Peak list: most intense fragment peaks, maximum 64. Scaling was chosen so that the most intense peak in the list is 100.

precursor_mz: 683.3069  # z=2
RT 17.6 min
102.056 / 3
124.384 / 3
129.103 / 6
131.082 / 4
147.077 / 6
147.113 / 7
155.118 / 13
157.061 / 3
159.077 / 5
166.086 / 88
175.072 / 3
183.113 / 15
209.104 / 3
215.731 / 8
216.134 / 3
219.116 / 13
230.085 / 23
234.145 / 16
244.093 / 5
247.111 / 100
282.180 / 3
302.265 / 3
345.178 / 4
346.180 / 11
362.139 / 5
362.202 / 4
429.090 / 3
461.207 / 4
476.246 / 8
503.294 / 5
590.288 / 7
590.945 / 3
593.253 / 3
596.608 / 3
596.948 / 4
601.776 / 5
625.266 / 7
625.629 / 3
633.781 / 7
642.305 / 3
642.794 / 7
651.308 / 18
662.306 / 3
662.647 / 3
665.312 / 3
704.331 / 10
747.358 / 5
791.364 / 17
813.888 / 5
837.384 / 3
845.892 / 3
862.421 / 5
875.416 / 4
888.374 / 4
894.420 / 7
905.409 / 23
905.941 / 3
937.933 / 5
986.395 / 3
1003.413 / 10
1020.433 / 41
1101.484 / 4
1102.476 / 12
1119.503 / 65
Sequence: VM[Oxidation]VDNSNNNQSK
ID confidence: 99%
Other candidates: none
PTMs: oxidation on M2
Chemical formula: C52H88N18O23S
Precursor error: +0.1 ppm
Bonds covered: 10 of 11
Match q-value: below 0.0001
Protein: Polyadenylate-binding protein (PABP, D8LTD5)
Protein positions: 371-382
Residues whose order the peaks leave open: V1-M2
Fragment ions:
b2	247.111
y10	1119.503
y9	1020.433
y8	905.409
prec-CH4SO²⁺	651.308
y7	791.364
y2	234.145
b2-CH4SO	183.113
a2	219.116
y10-NH3	1102.476
b3	346.180
y9-NH3	1003.413
y6	704.331
y4	476.246
y1	147.113
y11-NH3²⁺	625.266
y5	590.288
y1-H2O	129.103
int. M[Oxidation]VD	362.139
y8-NH3	888.374
b4	461.207
y3	362.202
y3-NH3	345.178
y10-H2O	1101.484
b3-CH4SO	282.180
y2-H2O	216.134
b9-H2O	986.395

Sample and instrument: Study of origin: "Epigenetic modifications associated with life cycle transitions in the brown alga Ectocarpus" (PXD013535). Sampled organism(s): Ectocarpus siliculosus. Conditions of this sample: strain: Ec32; material: histones from isolated nuclei; extract: acid-extracted histones, SDS-PAGE gel band, protease digest. The digest was prepared with trypsin. Spectra were recorded on Q Exactive HF-X using HCD fragmentation.